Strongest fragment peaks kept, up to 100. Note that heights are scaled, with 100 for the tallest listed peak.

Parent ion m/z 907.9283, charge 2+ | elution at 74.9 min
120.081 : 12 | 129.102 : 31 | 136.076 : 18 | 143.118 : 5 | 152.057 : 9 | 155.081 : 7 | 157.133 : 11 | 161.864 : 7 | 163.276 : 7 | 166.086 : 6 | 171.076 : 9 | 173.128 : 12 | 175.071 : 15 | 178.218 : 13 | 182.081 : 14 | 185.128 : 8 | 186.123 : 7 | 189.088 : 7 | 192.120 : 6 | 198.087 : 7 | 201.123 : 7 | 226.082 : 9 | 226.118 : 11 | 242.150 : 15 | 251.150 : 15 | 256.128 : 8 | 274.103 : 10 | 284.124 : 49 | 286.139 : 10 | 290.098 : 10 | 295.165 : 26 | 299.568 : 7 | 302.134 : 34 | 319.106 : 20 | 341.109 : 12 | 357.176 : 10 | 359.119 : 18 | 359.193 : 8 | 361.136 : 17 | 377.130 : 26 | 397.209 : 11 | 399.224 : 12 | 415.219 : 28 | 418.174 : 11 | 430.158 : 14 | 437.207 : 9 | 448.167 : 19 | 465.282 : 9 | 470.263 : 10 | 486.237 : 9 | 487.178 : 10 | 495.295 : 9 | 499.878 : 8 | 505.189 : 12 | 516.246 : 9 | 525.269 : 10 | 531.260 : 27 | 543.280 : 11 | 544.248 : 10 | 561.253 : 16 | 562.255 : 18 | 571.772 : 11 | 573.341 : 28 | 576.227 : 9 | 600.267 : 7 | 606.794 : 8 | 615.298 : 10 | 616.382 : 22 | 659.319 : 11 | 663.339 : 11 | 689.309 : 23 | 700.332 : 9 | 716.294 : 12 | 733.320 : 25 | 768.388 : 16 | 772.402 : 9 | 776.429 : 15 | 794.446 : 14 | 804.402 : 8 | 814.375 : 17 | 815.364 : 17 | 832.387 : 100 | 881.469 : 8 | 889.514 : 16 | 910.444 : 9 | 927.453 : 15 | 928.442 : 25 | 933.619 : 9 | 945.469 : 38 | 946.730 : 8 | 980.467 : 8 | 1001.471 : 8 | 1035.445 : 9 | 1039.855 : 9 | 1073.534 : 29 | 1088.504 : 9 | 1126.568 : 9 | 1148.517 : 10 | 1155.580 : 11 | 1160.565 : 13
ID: DSVIM[Oxidation]GNVLQSSSDAIY
Conf.: 0.99
Calculated monoisotopic mass: 1813.8404 Da
Matched intensity: 44%
Bond coverage: 10 of 16
Protein: 3-ketoacyl-CoA thiolase, mitochondrial (ACAA2, P42765)
Residues: 52-68
Organism: Homo sapiens
Precursor neutral mass: 1813.842 Da
Marked peaks: b8 (832.387), b3-H2O (284.124), b9 (945.469), b3 (302.134), b10 (1073.534), b4 (415.219), internal SSSD (377.130), y2 (295.165), b9-NH3 (928.442), b7 (733.320), internal M[Oxidation]GN (319.106), b5 (562.255), immonium Y (136.076), internal SSDA (361.136), b8-NH3 (815.364), b8-H2O (814.375), b8-CH4SO (768.388), a2 (175.071), b9-H2O (927.453), y1 (182.081), b11 (1160.565), b7-NH3 (716.294), b4-H2O (397.209), internal M[Oxidation]GNV (418.174), b5-H2O (544.248), internal SDA (274.103), internal SSD (290.098), b9-CH4SO (881.469)

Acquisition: Sample origin: Homo sapiens. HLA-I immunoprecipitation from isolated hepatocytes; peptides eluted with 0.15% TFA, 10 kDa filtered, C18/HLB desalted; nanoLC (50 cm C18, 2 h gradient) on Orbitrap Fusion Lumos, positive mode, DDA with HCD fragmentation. Sample conditions: extract: HLA-I bound peptides (immunoprecipitation). No protease digestion was performed before the peptides were measured. Note that the data were acquired on Orbitrap Fusion Lumos with HCD fragmentation.